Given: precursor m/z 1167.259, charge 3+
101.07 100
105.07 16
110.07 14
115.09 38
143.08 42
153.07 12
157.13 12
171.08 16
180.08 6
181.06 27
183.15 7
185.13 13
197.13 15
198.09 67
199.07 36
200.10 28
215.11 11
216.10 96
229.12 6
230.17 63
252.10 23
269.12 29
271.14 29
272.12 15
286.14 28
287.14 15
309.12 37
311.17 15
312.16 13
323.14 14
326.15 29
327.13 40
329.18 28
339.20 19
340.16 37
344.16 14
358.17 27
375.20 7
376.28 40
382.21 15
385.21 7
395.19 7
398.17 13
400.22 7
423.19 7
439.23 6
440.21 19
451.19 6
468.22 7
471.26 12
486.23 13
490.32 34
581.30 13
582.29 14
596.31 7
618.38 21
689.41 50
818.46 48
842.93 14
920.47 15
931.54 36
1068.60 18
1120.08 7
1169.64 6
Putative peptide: AAQSQLSQGDLVVAIDGVNTDTM[Oxidation]THLEAQNK[TMT6plex]
Conf.: strong, 90%
Modifications: oxidation on M23 and a TMT 6/10/11-plex tag on K31
Calculated monoisotopic mass: 3498.7463 Da
Intensity explained: 56%
Cleavages seen: 12 of 30
Taxon: Mus musculus
Neutral mass: 3498.755 Da
Stretches of unproven order: L6-M23
Fragment matches:
101.07 100 immonium Q
105.07 16 unknown
110.07 14 immonium H
115.09 38 a2
143.08 42 b2
153.07 12 unknown
157.13 12 unknown
171.08 16 unknown
180.08 6 unknown
181.06 27 unknown
183.15 7 unknown
185.13 13 unknown
197.13 15 unknown
198.09 67 unknown
199.07 36 unknown
200.10 28 unknown
215.11 11 unknown
216.10 96 unknown
229.12 6 unknown
230.17 63 intact tag
252.10 23 unknown
269.12 29 int AQS-H2O
271.14 29 b3
272.12 15 int DGV
286.14 28 int GDL
287.14 15 int AQS
309.12 37 unknown
311.17 15 int SQL-H2O
312.16 13 unknown
323.14 14 unknown
326.15 29 int QSQ-H2O
327.13 40 unknown
329.18 28 int SQL
339.20 19 unknown
340.16 37 b4-H2O
344.16 14 int QSQ
358.17 27 b4
375.20 7 unknown
376.28 40 y1
382.21 15 unknown
385.21 7 int GDLV
395.19 7 unknown
398.17 13 unknown
400.22 7 unknown
423.19 7 unknown
439.23 6 unknown
440.21 19 unknown
451.19 6 unknown
468.22 7 b5-H2O
471.26 12 unknown
486.23 13 b5
490.32 34 y2
581.30 13 b6-H2O
582.29 14 b6-NH3
596.31 7 unknown
618.38 21 y3
689.41 50 y4
818.46 48 y5
842.93 14 unknown
920.47 15 unknown
931.54 36 y6
1068.60 18 y7
1120.08 7 unknown
1169.64 6 y8

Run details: The sample comes from Mus musculus. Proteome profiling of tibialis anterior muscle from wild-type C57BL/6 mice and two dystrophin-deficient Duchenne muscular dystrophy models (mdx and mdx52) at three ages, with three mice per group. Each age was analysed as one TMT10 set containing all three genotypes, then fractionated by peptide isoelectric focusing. Recorded for this sample: strain: C57BL/6 background; material: tibialis anterior muscle; health: mixed: healthy and Duchenne muscular dystrophy models; time: 16 weeks of age; multiplexed genotypes: wild type, mdx, mdx52 (3 mice each); fraction: IEF fraction 26. The proteins underwent trypsin digestion. The mass spectrometer used was Q Exactive, with HCD as the fragmentation method.